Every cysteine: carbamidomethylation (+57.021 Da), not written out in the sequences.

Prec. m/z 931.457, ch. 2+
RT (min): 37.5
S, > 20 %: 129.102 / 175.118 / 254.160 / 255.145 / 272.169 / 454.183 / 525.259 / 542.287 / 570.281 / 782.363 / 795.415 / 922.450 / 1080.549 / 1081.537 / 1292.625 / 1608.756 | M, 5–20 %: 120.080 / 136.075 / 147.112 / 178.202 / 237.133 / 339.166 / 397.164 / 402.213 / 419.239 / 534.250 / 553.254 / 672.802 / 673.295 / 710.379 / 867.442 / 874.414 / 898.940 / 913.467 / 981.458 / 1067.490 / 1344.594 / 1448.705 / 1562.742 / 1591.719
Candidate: PRCGVPDVGEYNVFPR 99%
Modifications: only the fixed ones | Calculated monoisotopic mass: 1860.8941 Da | Backbone bonds with an ion: 9 of 15
Labelled peaks:
| m/z | ion |
|---|---|
| 120.080 | Imm-F |
| 136.075 | Imm-Y |
| 175.118 | y1 |
| 237.133 | b2-NH3 |
| 254.160 | b2 |
| 255.145 | y2-NH3 |
| 272.169 | y2 |
| 397.164 | b3-NH3 |
| 402.213 | y3-NH3 |
| 419.239 | y3 |
| 454.183 | b4-NH3 |
| 534.250 | b10++ |
| 542.287 | a5 |
| 553.254 | b5-NH3 |
| 570.281 | b5 |
| 672.802 | b12++ |
| 782.363 | b7 |
| 795.415 | y6 |
| 874.414 | y15-NH3++ |
| 922.450 | prec-H2O++ |
| 1067.490 | b10 |
| 1080.549 | y9 |
| 1292.625 | y11 |
| 1344.594 | b12 |
| 1448.705 | y13 |
| 1591.719 | y14-NH3 |
| 1608.756 | y14 |

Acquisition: Sample details: run type: standard. Fragmentation | HCD. Sample: chemically synthesised peptides.